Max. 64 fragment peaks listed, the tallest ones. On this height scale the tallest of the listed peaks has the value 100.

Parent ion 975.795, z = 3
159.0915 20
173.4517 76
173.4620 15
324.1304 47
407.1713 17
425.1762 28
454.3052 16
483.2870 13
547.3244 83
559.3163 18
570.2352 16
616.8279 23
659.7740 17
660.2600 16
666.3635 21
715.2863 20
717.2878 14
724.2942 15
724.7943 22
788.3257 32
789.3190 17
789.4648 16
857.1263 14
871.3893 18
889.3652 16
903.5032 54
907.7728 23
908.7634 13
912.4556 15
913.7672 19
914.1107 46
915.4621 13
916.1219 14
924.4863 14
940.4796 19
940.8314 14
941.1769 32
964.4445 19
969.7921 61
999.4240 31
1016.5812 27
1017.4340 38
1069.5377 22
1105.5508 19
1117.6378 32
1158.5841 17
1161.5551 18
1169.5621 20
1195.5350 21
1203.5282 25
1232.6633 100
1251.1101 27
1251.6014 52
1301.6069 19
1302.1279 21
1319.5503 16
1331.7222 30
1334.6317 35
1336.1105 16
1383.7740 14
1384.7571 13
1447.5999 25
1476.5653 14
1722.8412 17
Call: DAHTYEATQWDEFVDTINNKPGFVK
Estimated confidence: almost certain
Mods: none
Elemental formula: C132H189N33O43
Monoisotopic mass: 2924.3617 Da
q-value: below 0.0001
From protein: Proline--tRNA ligase (proS, C0CTE7)
Location: 423-447
Species: [Clostridium] asparagiforme
Annotation: 547.3244 y5 | 789.4648 y7 | 903.5032 y8 | 1016.5812 y9 | 1117.6378 y10 | 559.3163 y10^2 | 1232.6633 y11 | 616.8279 y11^2 | 1331.7222 y12 | 666.3635 y12^2 | 1722.8412 y15 | 1069.5377 y18^2 | 1169.5621 y20^2 | 1251.1101 y21^2 | 1301.6069 y22^2 | 913.7672 y23^3 | 324.1304 b3 | 425.1762 b4 | 717.2878 b6 | 788.3257 b7 | 889.3652 b8 | 1017.4340 b9 | 1203.5282 b10 | 659.7740 b11^2 | 1447.5999 b12 | 724.2942 b12^2 | 407.1713 b4-H2O | 570.2352 b5-H2O | 999.4240 b9-H2O | 715.2863 b12-H2O^2 | 789.3190 b13-NH3^2 | 969.7921 precursor-H2O^3 | 159.0915 imm(W) | 724.7943 b12^2+i | 1251.6014 y21^2+i

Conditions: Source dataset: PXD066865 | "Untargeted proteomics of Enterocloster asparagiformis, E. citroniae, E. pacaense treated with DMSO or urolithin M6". Cleaved with trypsin. Instrument of acquisition: Orbitrap Fusion.